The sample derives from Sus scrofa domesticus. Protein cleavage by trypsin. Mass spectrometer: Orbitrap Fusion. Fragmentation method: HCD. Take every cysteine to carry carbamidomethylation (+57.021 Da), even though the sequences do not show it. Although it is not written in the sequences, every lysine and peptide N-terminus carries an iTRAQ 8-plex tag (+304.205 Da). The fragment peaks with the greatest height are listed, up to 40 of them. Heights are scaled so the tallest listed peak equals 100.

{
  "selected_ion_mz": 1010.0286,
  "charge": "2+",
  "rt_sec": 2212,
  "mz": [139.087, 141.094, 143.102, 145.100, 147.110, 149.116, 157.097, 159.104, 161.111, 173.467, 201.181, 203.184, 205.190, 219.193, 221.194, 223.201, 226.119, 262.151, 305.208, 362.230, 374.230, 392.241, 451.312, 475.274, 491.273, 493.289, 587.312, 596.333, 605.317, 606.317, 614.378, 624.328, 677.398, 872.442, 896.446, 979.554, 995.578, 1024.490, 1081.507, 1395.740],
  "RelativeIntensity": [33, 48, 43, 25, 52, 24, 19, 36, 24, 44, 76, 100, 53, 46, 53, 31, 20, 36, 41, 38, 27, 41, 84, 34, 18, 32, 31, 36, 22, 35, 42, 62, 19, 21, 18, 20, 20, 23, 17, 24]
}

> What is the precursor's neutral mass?
2018.043 Da, the result of (m/z minus 1.00728) times 2.

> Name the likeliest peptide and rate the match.
STMPSSEGPQVYK
How sure: 99%

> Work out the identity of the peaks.
- b1, 392.241
- y1, 451.312
- b2-H2O, 475.274
- b2, 493.289
- a3, 596.333
- b3-H2O, 606.317
- y2, 614.378
- b3, 624.328
- y6, 995.578
- b7, 1024.490
- b8, 1081.507
- y10, 1395.740

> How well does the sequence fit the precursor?
The calculated m/z comes out at 1010.0375, for an error of -8.8 ppm.